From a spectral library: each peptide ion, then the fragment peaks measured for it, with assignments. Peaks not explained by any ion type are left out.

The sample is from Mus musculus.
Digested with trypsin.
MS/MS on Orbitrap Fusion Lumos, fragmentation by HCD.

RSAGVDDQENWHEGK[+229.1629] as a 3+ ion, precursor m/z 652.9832
(159.091 40) <Imm-W>; (230.170 38) <cleaved tag>; (267.108 5) <HE internal>; (324.145 5) <WH internal>; (350.203 21) <y4++>
(376.275 22) <y1>; (433.297 66) <y2>; (434.729 5) <y5-NH3++>; (443.272 5) <a5>; (471.267 11) <b5>
(544.324 14) <y3-H2O>; (562.339 100) <y3>; (569.266 6) <b6-NH3>; (586.294 19) <b6>; (647.309 10) <precursor-NH3+++>
(684.300 8) <b7-NH3>; (699.398 40) <y4>; (701.321 31) <b7>; (829.378 19) <b8>; (930.426 18) <a9>
(958.420 30) <b9>; (999.517 6) <y6>; (1044.470 19) <a10>; (1055.438 13) <b10-NH3>; (1072.465 51) <b10>
(1230.549 52) <a11>; (1241.514 6) <b11-NH3>; (1258.544 23) <b11>
Conf.: firm

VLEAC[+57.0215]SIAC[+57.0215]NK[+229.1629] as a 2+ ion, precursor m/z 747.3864
(133.043 7) <Imm-C(cam)>; (173.092 2) <EA-CO internal>; (183.076 3) <EA-H2O internal>; (185.165 31) <a2>; (201.087 3) <EA internal>
(213.160 27) <b2>; (215.139 3) <LE-CO internal>; (230.059 3) <C[+57.0215]S-H2O internal>; (230.170 28) <cleaved tag>; (232.075 5) <AC[+57.0215] internal>
(243.134 10) <LE internal>; (248.070 3) <C[+57.0215]S internal>; (301.097 5) <AC[+57.0215]S-H2O internal>; (314.171 6) <LEA internal>; (319.107 3) <AC[+57.0215]S internal>
(342.203 14) <b3>; (343.107 5) <EAC[+57.0215]-H2O internal>; (343.144 5) <C[+57.0215]SI-H2O internal>; (361.118 4) <EAC[+57.0215] internal>; (361.154 3) <C[+57.0215]SI internal>
(376.276 18) <y1>; (413.240 5) <b4>; (432.191 2) <AC[+57.0215]SI internal>; (473.293 4) <y2-NH3>; (490.319 26) <y2>
(633.323 4) <y3-NH3>; (650.350 52) <y3>; (704.361 4) <y4-NH3>; (721.387 100) <y4>; (834.471 26) <y5>
(903.492 2) <y6-H2O>; (904.476 2) <y6-NH3>; (921.502 39) <y6>; (1064.506 2) <y7-NH3>; (1081.533 25) <y7>
(1152.570 16) <y8>; (1263.603 2) <y9-H2O>; (1281.613 8) <y9>
Conf.: firm

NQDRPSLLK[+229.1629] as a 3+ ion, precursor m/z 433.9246
(185.092 3) <PS internal>; (226.082 3) <b2-NH3>; (230.170 22) <cleaved tag>; (272.135 3) <DR internal>; (359.249 2) <y1-NH3>
(376.276 100) <y1>; (471.819 3) <y6++>; (489.360 48) <y2>; (529.332 4) <y7++>; (602.444 5) <y3>
(611.289 3) <b5>; (670.325 3) <a6>; (689.476 4) <y4>; (698.322 3) <b6>; (786.524 5) <y5>
Conf.: firm

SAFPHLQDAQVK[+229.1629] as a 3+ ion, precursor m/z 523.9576
(120.081 54) <Imm-F>; (159.076 15) <b2>; (207.124 10) <PH-CO internal>; (223.155 9) <HL-CO internal>; (230.170 16) <cleaved tag>
(235.119 45) <PH internal>; (251.150 14) <HL internal>; (348.203 8) <PHL internal>; (376.276 100) <y1>; (379.209 3) <HLQ internal>
(382.187 7) <FPH internal>; (475.344 78) <y2>; (476.261 7) <PHLQ internal>; (494.236 10) <HLQD internal>; (495.271 3) <FPHL internal>
(512.261 3) <a5>; (540.256 7) <b5>; (575.825 3) <y8-NH3++>; (584.338 5) <y8++>; (585.392 4) <y3-H2O>
(586.376 24) <y3-NH3>; (591.288 25) <PHLQD internal>; (603.403 22) <y3>; (625.346 5) <a6>; (653.340 8) <b6>
(657.413 6) <y4-NH3>; (662.325 9) <PHLQDA internal>; (674.440 11) <y4>; (772.440 7) <y5-NH3>; (781.398 7) <b7>
(789.466 9) <y5>; (896.425 16) <b8>; (900.498 10) <y6-NH3>; (917.524 11) <y6>; (967.462 9) <b9>
(1013.582 6) <y7-NH3>; (1030.608 10) <y7>
Conf.: firm

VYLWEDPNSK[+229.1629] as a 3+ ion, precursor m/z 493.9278
(136.076 96) <Imm-Y>; (159.092 47) <Imm-W>; (184.108 3) <PN-CO internal>; (212.103 16) <PN internal>; (227.066 3) <ED-H2O internal>
(230.170 31) <cleaved tag>; (235.144 89) <a2>; (245.077 3) <ED internal>; (249.160 12) <YL-CO internal>; (263.139 60) <b2>
(272.176 26) <LW-CO internal>; (277.155 5) <YL internal>; (288.135 6) <WE-CO internal>; (300.171 24) <LW internal>; (316.129 11) <WE internal>
(328.700 7) <y4-H2O++>; (329.192 21) <y4-NH3++>; (337.706 10) <y4++>; (376.223 10) <b3>; (376.276 52) <y1>
(429.214 6) <LWE internal>; (431.156 16) <WED internal>; (445.297 13) <y2-H2O>; (463.234 3) <YLW internal>; (463.308 100) <y2>
(544.241 6) <LWED internal>; (559.340 12) <y3-H2O>; (560.324 66) <y3-NH3>; (562.303 5) <b4>; (577.351 60) <y3>
(592.277 4) <YLWE internal>; (656.393 17) <y4-H2O>; (657.377 54) <y4-NH3>; (674.403 67) <y4>; (771.419 3) <y5-H2O>
(772.404 7) <y5-NH3>; (789.430 10) <y5>; (900.461 4) <y6-H2O>; (901.448 6) <y6-NH3>; (918.472 6) <y6>
Conf.: firm